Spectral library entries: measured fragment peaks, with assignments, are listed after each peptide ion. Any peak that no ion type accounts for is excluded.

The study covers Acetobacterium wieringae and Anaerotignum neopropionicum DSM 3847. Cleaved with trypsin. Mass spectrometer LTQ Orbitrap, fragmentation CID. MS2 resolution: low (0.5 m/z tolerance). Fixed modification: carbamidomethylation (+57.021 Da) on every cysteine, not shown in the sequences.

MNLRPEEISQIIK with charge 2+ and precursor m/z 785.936
(356.14, 118) y3-NH3
(373.27, 90) y3
(515.39, 361) b4
(588.42, 84) y5
(599.72, 654) b10++
(656.53, 563) b11++
(701.58, 205) y6
(870.34, 735) b7
(983.28, 473) b8
(1056.45, 482) y9
(1070.45, 221) b9
(1198.50, 999) b10
(1311.61, 998) b11
(1312.68, 426) b11 iso1
(1424.72, 508) b12
(1425.80, 374) b12 iso1
Conf.: almost certain